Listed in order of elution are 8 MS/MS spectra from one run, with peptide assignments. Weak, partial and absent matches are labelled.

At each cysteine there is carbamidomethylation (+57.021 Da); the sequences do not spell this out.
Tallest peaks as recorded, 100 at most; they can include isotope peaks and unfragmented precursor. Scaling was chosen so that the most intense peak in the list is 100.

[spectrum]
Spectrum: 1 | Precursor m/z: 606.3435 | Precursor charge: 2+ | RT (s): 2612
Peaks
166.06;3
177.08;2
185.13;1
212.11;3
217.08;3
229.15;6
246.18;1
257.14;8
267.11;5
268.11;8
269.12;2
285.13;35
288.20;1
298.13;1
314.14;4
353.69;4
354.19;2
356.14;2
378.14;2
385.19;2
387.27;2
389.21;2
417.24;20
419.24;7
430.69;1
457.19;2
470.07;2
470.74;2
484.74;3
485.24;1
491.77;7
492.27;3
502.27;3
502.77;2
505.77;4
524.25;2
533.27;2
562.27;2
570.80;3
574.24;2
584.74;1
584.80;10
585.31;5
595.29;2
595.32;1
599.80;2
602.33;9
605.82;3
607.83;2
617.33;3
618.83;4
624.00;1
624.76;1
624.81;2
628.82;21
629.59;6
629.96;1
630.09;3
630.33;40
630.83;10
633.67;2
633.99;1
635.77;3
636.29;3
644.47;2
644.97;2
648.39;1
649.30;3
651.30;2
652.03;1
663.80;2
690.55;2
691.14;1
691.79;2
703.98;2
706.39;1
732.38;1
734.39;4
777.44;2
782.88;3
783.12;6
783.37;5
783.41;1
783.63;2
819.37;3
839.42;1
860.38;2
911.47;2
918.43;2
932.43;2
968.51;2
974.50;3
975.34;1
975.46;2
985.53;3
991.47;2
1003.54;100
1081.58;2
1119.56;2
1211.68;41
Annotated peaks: no assignments
Rank 1: no confident match

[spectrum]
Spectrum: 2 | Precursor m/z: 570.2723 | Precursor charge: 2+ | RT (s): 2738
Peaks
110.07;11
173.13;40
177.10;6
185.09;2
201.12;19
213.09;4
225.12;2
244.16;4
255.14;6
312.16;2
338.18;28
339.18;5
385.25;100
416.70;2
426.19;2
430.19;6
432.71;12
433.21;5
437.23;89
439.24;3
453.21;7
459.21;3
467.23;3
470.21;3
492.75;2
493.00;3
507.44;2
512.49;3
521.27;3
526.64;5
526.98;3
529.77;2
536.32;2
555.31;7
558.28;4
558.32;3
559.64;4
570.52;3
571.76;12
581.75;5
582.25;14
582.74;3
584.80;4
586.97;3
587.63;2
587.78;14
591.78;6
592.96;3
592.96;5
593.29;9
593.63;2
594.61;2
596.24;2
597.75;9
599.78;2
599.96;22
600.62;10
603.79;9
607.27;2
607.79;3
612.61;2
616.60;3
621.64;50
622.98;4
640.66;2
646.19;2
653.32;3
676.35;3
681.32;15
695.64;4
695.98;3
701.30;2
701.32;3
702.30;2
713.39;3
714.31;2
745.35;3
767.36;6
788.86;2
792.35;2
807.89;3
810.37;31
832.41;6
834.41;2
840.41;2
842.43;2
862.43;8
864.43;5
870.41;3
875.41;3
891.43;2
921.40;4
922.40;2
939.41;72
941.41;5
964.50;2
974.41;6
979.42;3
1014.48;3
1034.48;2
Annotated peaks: no assignments
Rank 1: not identified

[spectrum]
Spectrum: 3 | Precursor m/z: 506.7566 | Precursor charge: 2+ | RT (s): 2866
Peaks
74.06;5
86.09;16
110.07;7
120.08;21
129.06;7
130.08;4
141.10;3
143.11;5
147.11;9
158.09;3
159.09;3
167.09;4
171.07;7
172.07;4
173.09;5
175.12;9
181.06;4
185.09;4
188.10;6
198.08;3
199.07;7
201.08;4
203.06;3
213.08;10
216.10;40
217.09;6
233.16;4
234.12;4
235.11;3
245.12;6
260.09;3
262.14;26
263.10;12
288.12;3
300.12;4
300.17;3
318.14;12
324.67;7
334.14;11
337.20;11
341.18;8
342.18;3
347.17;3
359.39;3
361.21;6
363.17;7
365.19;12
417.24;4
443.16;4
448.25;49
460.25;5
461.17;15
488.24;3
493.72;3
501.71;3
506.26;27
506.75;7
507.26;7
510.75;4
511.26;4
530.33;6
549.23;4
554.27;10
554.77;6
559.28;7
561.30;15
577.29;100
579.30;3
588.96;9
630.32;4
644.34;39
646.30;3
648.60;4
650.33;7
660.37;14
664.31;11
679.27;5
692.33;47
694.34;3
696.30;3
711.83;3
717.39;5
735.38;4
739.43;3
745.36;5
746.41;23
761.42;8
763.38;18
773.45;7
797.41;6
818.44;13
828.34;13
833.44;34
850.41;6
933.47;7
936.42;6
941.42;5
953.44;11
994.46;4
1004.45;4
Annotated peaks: no assignments
Rank 1: no reliable match

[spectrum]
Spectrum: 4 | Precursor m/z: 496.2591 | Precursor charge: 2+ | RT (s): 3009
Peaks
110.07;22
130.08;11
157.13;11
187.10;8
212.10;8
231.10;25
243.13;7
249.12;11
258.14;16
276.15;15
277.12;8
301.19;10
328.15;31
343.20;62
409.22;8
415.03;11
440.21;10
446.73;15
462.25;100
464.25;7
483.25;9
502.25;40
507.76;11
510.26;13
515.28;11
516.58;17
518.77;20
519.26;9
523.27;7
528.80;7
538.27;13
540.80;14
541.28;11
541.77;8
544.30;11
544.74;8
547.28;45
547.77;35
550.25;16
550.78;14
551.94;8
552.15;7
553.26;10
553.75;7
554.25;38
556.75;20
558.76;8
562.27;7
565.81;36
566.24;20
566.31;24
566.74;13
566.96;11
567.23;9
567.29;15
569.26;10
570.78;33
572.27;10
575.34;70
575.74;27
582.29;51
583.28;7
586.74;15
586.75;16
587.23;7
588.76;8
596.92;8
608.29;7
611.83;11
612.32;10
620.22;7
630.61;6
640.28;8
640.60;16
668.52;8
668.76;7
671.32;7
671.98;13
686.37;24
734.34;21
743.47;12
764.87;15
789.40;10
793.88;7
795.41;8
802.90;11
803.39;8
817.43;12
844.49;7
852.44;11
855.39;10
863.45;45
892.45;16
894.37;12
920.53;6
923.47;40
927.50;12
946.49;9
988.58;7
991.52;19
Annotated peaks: no assignments
Rank 1: unassigned

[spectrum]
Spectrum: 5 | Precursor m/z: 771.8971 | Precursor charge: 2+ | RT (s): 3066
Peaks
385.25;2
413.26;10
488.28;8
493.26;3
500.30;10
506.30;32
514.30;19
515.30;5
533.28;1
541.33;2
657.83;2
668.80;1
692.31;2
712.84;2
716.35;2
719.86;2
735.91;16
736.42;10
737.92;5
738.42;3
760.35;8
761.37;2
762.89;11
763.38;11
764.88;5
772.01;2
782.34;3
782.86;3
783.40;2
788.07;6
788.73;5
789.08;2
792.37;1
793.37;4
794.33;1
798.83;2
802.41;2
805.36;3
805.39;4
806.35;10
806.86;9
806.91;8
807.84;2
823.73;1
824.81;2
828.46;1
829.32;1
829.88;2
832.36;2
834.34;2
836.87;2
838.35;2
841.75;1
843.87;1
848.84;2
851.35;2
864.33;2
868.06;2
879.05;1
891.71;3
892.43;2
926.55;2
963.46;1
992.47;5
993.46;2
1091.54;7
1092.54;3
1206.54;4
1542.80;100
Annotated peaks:
1542.80 precursor
762.89 precursor-18^2
763.38 precursor-18^2 isotope
488.28 y8^2
794.33 b7
Rank 1: MSSYVEPQIITFK
Match confidence: 0.35

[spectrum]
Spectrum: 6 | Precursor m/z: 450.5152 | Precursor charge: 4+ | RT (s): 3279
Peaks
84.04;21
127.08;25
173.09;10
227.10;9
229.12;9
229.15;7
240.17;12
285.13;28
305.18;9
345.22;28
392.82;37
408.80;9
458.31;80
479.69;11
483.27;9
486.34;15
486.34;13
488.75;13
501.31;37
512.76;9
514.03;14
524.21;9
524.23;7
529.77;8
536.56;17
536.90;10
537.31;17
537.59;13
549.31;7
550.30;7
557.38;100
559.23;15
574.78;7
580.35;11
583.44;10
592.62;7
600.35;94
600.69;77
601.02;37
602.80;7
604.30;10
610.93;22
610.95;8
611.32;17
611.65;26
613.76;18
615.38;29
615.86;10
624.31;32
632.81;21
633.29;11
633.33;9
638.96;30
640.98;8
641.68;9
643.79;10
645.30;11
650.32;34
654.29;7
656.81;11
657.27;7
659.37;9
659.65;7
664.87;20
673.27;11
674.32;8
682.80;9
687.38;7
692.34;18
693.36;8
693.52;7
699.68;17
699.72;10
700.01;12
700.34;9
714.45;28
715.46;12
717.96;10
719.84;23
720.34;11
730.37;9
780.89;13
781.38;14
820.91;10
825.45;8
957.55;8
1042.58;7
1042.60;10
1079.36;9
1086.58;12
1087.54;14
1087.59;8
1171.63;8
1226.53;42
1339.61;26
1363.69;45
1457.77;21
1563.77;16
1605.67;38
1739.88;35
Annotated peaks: no assignments
Rank 1: not identified

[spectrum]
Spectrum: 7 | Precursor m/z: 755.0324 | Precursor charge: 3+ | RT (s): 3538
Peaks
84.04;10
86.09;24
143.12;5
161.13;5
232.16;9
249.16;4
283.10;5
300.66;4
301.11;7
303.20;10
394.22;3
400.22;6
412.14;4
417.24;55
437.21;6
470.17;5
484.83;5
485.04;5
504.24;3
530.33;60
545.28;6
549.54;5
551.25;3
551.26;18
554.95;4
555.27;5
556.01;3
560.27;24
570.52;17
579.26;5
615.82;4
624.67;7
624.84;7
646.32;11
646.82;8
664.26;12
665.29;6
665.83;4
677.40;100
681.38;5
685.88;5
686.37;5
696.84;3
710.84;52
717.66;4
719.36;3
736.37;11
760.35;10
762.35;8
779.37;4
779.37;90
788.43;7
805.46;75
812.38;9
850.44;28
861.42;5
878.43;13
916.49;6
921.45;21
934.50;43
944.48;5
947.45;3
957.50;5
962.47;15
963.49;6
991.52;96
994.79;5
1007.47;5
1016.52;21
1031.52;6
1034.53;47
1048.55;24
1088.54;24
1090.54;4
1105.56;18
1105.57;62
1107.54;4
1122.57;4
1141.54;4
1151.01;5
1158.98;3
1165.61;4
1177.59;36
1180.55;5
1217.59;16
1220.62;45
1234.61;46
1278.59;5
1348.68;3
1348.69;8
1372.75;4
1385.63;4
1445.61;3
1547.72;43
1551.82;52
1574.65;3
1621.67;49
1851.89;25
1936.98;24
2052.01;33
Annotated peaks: no assignments
Rank 1: no peptide assigned

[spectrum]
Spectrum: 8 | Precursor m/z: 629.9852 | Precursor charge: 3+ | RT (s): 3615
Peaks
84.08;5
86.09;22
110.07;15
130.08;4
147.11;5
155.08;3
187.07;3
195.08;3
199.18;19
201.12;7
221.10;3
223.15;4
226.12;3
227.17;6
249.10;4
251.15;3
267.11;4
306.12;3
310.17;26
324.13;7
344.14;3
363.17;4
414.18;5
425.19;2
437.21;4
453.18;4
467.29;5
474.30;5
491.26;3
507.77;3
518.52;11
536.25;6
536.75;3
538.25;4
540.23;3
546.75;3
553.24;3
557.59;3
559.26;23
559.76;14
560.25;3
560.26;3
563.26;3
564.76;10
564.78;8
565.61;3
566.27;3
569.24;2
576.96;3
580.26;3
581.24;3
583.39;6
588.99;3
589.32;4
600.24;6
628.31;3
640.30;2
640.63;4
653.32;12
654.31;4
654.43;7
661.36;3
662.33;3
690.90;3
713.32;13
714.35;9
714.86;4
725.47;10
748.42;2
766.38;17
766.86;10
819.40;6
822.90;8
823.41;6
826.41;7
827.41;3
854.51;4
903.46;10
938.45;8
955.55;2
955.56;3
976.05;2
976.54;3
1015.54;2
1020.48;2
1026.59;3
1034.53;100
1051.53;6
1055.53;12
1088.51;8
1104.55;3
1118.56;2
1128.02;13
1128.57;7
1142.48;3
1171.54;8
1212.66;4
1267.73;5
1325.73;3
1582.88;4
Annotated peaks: no assignments
Rank 1: unassigned

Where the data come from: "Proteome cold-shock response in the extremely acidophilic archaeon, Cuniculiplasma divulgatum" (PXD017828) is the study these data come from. Source organism: Cuniculiplasma divulgatum. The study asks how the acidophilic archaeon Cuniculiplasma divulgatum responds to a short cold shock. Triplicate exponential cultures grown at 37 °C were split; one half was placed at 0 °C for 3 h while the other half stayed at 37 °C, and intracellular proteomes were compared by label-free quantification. Conditions of this sample: strain: S5 (JCM 30642T); material: cells; medium: modified DSMZ medium 88. Digestion of the proteins employed trypsin.